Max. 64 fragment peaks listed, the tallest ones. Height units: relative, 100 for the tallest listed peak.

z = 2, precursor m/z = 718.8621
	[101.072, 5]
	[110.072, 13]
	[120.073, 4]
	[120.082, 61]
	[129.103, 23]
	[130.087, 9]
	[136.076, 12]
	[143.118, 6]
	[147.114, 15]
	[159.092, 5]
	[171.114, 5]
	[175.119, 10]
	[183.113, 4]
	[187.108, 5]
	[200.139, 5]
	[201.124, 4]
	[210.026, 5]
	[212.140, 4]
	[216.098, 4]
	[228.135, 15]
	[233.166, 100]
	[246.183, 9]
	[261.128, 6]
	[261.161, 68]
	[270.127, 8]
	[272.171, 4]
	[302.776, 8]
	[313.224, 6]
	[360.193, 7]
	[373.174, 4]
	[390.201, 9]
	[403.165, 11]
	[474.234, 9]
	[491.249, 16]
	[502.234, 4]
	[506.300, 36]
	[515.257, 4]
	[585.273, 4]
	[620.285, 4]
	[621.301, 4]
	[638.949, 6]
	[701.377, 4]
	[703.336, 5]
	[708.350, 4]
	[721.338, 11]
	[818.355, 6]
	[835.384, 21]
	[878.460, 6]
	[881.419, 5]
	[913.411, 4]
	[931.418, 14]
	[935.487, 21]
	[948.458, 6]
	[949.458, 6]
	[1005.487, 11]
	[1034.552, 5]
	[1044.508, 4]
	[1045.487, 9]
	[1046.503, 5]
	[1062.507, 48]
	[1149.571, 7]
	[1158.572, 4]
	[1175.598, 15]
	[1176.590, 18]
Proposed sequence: unknown
Precursor neutral mass: 1435.710 Da

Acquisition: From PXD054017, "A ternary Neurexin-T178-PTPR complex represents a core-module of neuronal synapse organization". Organisms in this study: Mus musculus and Rattus norvegicus. The digesting enzyme was trypsin. Note that fragmentation was by HCD.